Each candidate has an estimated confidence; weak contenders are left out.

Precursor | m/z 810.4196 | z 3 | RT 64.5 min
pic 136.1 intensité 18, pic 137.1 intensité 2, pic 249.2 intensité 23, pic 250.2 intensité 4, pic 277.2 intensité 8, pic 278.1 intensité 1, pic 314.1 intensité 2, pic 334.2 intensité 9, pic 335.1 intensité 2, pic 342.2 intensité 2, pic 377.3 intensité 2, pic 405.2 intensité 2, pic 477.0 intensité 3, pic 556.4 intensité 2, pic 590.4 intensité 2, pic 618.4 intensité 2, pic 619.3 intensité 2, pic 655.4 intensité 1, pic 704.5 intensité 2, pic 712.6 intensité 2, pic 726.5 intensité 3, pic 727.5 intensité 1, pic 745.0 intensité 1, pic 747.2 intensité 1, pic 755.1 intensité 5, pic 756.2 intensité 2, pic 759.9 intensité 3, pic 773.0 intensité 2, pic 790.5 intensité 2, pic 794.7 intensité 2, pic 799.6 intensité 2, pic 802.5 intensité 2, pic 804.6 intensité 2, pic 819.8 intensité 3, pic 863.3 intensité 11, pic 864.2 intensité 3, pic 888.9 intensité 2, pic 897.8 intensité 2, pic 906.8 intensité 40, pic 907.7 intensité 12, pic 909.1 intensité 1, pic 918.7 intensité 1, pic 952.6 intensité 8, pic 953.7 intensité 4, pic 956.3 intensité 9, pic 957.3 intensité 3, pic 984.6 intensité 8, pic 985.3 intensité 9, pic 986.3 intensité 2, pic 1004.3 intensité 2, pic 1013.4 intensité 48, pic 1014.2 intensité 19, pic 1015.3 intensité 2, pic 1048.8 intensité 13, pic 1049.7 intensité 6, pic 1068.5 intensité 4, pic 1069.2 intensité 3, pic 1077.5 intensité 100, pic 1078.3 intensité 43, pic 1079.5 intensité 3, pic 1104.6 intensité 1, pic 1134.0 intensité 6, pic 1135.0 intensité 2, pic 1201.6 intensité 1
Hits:
* YLGAGGVSSETGRLEPEAVGNLPR (almost certain, 99%)
Modified residues: none
Monoisotopic mass: 2428.2347 Da
Precursor mass error: +1.0 ppm
From protein: Kelch repeat and K+ channel tetramerisation domain containing protein (TGME49_262150, S8F4L7)
Residues: 52-75
Neutral mass: 2428.237 Da
Order not fixed by the main ion series: G12-E15, P16-E17, A18-V19, G20-R24
Fragment ions:
pic 136.1 intensité 18 = Imm-Y, pic 137.1 intensité 2 = none, pic 249.2 intensité 23 = a(2), pic 250.2 intensité 4 = none, pic 277.2 intensité 8 = b(2), pic 278.1 intensité 1 = none, pic 314.1 intensité 2 = none, pic 334.2 intensité 9 = b(3), pic 335.1 intensité 2 = none, pic 342.2 intensité 2 = none, pic 377.3 intensité 2 = a(4), pic 405.2 intensité 2 = none, pic 477.0 intensité 3 = y(9)^2+, pic 556.4 intensité 2 = y(5), pic 590.4 intensité 2 = none, pic 618.4 intensité 2 = none, pic 619.3 intensité 2 = none, pic 655.4 intensité 1 = none, pic 704.5 intensité 2 = y(13)^2+, pic 712.6 intensité 2 = none, pic 726.5 intensité 3 = y(7), pic 727.5 intensité 1 = y(7) iso1, pic 745.0 intensité 1 = none, pic 747.2 intensité 1 = none, pic 755.1 intensité 5 = y(14)^2+, pic 756.2 intensité 2 = none, pic 759.9 intensité 3 = none, pic 773.0 intensité 2 = none, pic 790.5 intensité 2 = none, pic 794.7 intensité 2 = none, pic 799.6 intensité 2 = none, pic 802.5 intensité 2 = none, pic 804.6 intensité 2 = precursor-18^3+, pic 819.8 intensité 3 = y(15)^2+, pic 863.3 intensité 11 = y(16)^2+, pic 864.2 intensité 3 = none, pic 888.9 intensité 2 = none, pic 897.8 intensité 2 = none, pic 906.8 intensité 40 = y(17)^2+, pic 907.7 intensité 12 = none, pic 909.1 intensité 1 = none, pic 918.7 intensité 1 = none, pic 952.6 intensité 8 = y(9), pic 953.7 intensité 4 = y(9) iso1, pic 956.3 intensité 9 = y(18)^2+, pic 957.3 intensité 3 = none, pic 984.6 intensité 8 = y(19)^2+, pic 985.3 intensité 9 = none, pic 986.3 intensité 2 = none, pic 1004.3 intensité 2 = none, pic 1013.4 intensité 48 = y(20)^2+, pic 1014.2 intensité 19 = none, pic 1015.3 intensité 2 = none, pic 1048.8 intensité 13 = y(21)^2+, pic 1049.7 intensité 6 = none, pic 1068.5 intensité 4 = none, pic 1069.2 intensité 3 = none, pic 1077.5 intensité 100 = y(22)^2+, pic 1078.3 intensité 43 = none, pic 1079.5 intensité 3 = none, pic 1104.6 intensité 1 = none, pic 1134.0 intensité 6 = y(23)^2+, pic 1135.0 intensité 2 = none, pic 1201.6 intensité 1 = none

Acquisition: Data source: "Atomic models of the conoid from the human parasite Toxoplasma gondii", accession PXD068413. Material from Toxoplasma gondii was analysed. The digesting enzyme was trypsin. These spectra were measured on Orbitrap Eclipse. MS2 resolution: low (0.5 m/z tolerance).